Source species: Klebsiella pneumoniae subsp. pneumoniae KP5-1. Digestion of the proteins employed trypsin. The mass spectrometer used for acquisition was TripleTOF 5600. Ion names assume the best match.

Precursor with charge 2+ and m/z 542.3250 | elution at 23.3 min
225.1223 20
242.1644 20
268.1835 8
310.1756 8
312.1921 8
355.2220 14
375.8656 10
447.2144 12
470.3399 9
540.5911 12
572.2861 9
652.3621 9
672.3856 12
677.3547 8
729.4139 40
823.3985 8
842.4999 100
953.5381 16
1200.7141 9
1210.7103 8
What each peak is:
- 672.3856: y6+
- 729.4139: y7+ +G
- 842.4999: y8+ +L
- 355.2220: b3+ +IQL
- 953.5381: y9-NH3+
- 225.1223: b2-NH3+
Sequence: IQLGTTPVVR
Match probability: 90%
Formula: C48H86N14O14 | Calculated mass: 1082.6448 Da | Precursor error: -8.6 ppm | Cleavages seen: 3 of 9 | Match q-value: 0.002 | Observed mass: 1082.635 Da | Order taken from the database: I1-Q2, T5-R10